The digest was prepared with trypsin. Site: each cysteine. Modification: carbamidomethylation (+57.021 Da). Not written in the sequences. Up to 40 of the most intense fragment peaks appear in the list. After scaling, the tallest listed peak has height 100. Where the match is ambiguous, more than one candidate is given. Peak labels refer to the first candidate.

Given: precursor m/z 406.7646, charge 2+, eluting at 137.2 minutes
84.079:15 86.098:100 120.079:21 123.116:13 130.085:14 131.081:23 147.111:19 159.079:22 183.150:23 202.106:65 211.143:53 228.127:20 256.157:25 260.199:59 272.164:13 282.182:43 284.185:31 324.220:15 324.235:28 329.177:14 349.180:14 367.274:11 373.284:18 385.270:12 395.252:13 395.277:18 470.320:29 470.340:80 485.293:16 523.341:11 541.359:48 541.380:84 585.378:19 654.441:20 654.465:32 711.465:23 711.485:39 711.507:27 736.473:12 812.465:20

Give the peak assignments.
- 260.199: y2 +LK
- 373.284: y3 +L
- 470.340: y4 +P
- 541.380: y5 +A
- 654.465: y6 +I
- 711.485: y7 +G
- 159.079: b2 +TG
- 272.164: b3 +I
- 131.081: a2
- 183.150: internal PL-CO
- 211.143: internal PL
- 282.182: internal IAP
- 324.235: internal PLL
- 395.277: internal IAPL
- 84.079: K-NH3 immonium
- 86.098: L/I immonium

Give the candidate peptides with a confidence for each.
TGIAPLLK - 90%

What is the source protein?
Zona pellucida sperm-binding protein 4 (zp4.L, Q05AT7), residues 286 to 293; it is shared, with other genes numbering 1.

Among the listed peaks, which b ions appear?
b2 and b3.